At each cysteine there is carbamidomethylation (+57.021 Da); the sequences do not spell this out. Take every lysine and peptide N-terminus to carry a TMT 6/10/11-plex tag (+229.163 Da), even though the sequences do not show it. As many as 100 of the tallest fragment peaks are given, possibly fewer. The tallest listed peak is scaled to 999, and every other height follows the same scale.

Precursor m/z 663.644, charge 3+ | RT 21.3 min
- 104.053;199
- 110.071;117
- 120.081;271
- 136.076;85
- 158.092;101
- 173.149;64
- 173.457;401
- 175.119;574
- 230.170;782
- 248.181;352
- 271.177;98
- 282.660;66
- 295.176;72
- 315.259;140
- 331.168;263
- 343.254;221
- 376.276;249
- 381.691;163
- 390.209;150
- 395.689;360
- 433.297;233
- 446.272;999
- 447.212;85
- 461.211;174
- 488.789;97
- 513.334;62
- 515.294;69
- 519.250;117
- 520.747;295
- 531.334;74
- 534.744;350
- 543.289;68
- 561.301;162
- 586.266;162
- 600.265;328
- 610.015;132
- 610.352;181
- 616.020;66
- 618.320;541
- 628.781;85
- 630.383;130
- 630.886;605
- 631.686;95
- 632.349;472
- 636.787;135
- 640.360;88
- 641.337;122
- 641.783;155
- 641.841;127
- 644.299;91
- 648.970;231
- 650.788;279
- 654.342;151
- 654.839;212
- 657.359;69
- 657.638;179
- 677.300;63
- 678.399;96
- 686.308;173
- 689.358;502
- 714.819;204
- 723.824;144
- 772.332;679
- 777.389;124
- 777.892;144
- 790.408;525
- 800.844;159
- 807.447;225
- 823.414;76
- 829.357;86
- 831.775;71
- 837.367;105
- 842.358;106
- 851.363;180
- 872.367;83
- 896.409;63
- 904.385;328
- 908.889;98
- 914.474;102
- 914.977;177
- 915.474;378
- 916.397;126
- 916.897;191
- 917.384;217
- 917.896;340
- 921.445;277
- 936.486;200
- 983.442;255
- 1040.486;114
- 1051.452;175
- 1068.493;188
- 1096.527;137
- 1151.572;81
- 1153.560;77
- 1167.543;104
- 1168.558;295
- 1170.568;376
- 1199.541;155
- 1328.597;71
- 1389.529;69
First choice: CRDEMFMTAGN[Deamidated]GTIR
Confidence: very strong
Modified residues: deamidation on N11
Elemental formula: C78[13C]4H134N23[15N]O27S3
Bond coverage: 12 of 14
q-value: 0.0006
Protein: Cilia- and flagella-associated protein 52 (CFAP52, Q8N1V2)
Neutral mass: 1987.910 Da
Stretches of unproven order: C1-D3
Fragment ions: 104.053 (M immonium), 120.081 (F immonium), 158.092 (y_1-NH3), 175.119 (y_1), 230.170 (whole tag), 271.177 (y_2-NH3), 331.168 (b_3++), 395.689 (b_4++), 446.272 (y_4), 461.211 (b_5++), 534.744 (b_6++), 543.289 (y_5-H2O), 561.301 (y_5), 600.265 (b_7++), 618.320 (y_6), 641.783 (b_8-H2O++), 644.299 (b_3-NH3), 650.788 (b_8++), 657.638 (p-H2O+++), 677.300 (b_9-H2O++), 686.308 (b_9++), 689.358 (y_7), 714.819 (b_10++), 772.332 (b_11++), 790.408 (y_8), 800.844 (b_12++), 842.358 (b_13-H2O++), 851.363 (b_13++), 904.385 (b_5-NH3), 921.445 (y_9), 1051.452 (b_6-NH3), 1328.597 (y_12)

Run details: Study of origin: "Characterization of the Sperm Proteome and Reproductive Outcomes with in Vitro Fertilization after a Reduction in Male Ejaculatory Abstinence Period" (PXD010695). Source species: Homo sapiens. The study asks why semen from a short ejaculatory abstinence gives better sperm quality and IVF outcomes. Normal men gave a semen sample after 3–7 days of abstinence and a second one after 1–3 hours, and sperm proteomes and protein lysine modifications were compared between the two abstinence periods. The protein sample was treated with trypsin for digestion. Fragmentation: HCD; instrument: Orbitrap Fusion.